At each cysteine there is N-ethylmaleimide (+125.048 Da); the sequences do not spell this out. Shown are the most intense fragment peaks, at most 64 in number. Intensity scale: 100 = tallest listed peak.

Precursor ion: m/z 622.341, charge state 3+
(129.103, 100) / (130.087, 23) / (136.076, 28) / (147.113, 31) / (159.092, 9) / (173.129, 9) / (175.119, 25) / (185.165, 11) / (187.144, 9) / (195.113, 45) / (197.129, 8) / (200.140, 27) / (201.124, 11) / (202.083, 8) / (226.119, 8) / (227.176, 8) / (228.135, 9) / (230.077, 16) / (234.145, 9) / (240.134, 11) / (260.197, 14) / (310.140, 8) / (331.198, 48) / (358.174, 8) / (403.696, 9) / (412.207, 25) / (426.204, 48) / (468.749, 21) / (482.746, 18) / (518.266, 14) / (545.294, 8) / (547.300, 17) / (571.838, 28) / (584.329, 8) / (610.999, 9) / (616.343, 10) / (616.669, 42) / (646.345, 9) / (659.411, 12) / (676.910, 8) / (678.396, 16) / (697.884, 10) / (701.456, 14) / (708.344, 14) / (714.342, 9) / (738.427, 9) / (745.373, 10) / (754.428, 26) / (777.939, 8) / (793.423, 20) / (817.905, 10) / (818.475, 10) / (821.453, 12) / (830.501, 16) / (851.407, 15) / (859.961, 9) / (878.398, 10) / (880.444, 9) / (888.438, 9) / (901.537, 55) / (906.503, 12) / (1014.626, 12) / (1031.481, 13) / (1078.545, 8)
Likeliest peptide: NDKLENHLAEAIEKLK
How sure: 0.99
Matched intensity: 47% | Cleavages seen: 11 of 15 | Protein: E3 ubiquitin-protein ligase Bre1 (Bre1, Q9VRP9) | Organism: Drosophila melanogaster
Marked peaks: {"129.103": "y1-H2O+", "130.087": "y1-NH3+", "147.113": "y1+", "202.083": "a2+", "230.077": "b2+", "260.197": "y2+", "358.174": "b3+", "426.204": "b7++", "482.746": "b8++", "518.266": "b9++", "584.329": "y15+++", "616.343": "precursor-H2O+++", "616.669": "precursor-NH3+++", "697.884": "y12++", "701.456": "y6+", "714.342": "b6+", "754.428": "y13++", "818.475": "y14++", "830.501": "y7+", "851.407": "b7+", "859.961": "b15++", "901.537": "y8+", "1014.626": "y9+"}

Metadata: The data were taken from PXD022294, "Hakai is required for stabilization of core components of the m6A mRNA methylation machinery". The sample originates from Drosophila melanogaster. Recorded for this sample: strain: S2R+; material: cells; genotype: control knockdown (lacZ dsRNA). Enzyme used for proteolysis: trypsin. Setup: Q Exactive Plus, HCD.